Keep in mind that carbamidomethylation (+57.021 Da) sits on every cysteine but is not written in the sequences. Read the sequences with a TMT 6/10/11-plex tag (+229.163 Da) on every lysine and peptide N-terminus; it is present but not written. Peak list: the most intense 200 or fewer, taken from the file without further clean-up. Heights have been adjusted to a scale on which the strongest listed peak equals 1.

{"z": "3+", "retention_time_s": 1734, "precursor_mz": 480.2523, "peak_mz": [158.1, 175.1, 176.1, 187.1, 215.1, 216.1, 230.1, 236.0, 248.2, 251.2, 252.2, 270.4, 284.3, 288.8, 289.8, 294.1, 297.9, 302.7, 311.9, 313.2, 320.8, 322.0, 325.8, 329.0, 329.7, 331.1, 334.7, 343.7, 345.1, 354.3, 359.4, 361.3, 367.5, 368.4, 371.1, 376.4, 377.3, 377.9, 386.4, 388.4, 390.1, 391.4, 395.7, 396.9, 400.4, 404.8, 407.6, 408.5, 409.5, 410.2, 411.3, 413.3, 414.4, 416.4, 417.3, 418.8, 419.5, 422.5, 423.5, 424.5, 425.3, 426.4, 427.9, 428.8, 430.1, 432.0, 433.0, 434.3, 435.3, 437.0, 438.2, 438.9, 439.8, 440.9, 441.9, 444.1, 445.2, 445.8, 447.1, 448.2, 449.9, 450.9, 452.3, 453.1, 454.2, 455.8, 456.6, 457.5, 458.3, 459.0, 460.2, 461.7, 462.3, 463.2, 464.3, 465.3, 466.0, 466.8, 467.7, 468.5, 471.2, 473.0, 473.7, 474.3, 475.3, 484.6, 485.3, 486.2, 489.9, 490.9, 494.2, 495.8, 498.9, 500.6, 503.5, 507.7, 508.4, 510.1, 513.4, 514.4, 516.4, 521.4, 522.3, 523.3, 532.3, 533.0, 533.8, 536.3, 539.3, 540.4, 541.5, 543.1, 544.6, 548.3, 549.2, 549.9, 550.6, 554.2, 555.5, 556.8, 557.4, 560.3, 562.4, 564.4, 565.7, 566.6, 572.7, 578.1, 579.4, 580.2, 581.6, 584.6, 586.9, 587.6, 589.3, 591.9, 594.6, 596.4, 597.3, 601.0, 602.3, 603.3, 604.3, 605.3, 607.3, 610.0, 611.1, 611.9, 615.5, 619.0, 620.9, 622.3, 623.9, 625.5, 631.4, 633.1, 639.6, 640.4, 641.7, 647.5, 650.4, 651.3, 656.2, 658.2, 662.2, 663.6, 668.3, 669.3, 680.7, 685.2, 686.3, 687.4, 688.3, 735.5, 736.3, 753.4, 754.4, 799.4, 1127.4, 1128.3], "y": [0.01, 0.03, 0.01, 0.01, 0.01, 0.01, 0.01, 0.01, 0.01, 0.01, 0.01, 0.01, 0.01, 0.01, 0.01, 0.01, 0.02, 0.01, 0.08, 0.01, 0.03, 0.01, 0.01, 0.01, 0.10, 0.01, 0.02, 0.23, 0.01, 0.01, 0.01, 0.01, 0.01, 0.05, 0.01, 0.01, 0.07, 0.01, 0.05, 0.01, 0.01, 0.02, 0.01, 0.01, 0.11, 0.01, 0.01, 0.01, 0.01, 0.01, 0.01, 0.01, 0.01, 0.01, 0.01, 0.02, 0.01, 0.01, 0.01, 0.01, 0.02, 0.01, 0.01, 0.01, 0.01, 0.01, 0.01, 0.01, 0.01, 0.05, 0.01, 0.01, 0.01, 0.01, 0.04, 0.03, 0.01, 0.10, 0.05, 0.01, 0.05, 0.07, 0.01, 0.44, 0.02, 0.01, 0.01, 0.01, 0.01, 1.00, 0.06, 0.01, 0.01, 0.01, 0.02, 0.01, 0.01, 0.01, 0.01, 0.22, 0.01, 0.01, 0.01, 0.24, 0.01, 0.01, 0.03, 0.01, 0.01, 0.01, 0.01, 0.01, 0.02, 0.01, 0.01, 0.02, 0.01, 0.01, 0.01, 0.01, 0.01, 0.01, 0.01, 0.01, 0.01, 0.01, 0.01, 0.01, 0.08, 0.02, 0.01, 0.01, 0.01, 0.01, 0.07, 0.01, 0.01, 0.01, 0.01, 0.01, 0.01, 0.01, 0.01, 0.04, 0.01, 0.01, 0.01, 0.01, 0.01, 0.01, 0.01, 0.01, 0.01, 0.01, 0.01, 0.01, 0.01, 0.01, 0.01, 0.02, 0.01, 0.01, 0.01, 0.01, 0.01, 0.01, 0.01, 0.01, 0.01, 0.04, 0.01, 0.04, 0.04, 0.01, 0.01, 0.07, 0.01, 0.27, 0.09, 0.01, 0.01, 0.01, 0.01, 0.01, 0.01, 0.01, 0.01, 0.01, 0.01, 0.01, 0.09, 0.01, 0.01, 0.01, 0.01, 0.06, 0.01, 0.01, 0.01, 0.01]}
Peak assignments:
y5 640.4
precursor-H2O+++ 474.3
b4++ 343.7
b5++ 400.4
y7++ 445.8
b4 686.3
y2 or y5-H2O++ 311.9
y4 539.3
b9++ 633.1
b6++ 450.9
b3 549.2
y6 753.4
y6-H2O++ 368.4
b9-H2O++ 623.9
b8++ 564.4
b6-H2O++ 441.9
y5-H2O 622.3
y1 175.1
y5++ 320.8
b7++ 507.7
y3 425.3
y4 iso1 540.4
y6 iso1 754.4
b4 iso1 687.4
y3 iso1 426.4
Possible sequences:
  M[Oxidation]GDHLTNLHR - 99%
Formula: C57[13C]4H100N19[15N]O18S | Monoisotopic mass: 1437.7350 Da | Intensity explained: 38% | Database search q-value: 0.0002 | Protein match: Ferritin light chain (FTL, P02792) | Residues: 145-154 | Order not shown by the fragments: M1-D3

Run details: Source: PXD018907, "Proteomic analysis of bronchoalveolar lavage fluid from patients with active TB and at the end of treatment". The sample analysed here came from Homo sapiens. Experimental condition: material: bronchoalveolar lavage fluid supernatant; mixed groups: active TB pretreatment and end of treatment in one TMT set; extract: albumin and IgG depleted, C18 StageTip fractionated peptides; fraction: fraction 3. The proteins were cleaved with trypsin. Instrument: Orbitrap Fusion Lumos, CID. The fragment scans are low resolution (about ±0.5 m/z).